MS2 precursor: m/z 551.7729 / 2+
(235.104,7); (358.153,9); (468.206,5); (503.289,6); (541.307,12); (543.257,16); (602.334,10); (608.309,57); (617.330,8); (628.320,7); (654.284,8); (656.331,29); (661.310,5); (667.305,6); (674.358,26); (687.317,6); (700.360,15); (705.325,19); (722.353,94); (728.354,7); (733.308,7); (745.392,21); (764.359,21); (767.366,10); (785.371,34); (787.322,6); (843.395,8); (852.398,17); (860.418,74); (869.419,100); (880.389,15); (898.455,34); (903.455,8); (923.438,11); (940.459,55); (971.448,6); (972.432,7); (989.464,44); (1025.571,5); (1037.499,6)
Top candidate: IEDAGNKGIW (99%)
Molecular formula: C49H75N13O16 | Theoretical neutral mass: 1101.5455 Da | Error: -12.9 ppm | Share of listed intensity explained: 39% | Organism: Homo sapiens | Precursor neutral mass: 1101.531 Da | Order taken from the database: none
Interpreted peaks: 860.418 is y8, 989.464 is y9, 785.371 is b8, 898.455 is b9, 674.358 is y6, 745.392 is y7, 543.257 is precursor-NH3²⁺, 700.360 is a7, 767.366 is b8-H2O, 358.153 is b3, 843.395 is y8-NH3, 617.330 is y5, 972.432 is y9-NH3, 728.354 is b7, 971.448 is y9-H2O, 503.289 is y4, 468.206 is b5-H2O

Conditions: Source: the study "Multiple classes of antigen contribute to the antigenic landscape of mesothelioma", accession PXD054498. Material from Homo sapiens was analysed. Sample conditions: material: pleural effusion cells; clinical group: epithelioid malignant pleural mesothelioma; extract: HLA class I peptides (W6/32 immunoprecipitation). No protease was added before measurement. The instrument used was Bruker Daltonics timsTOF series.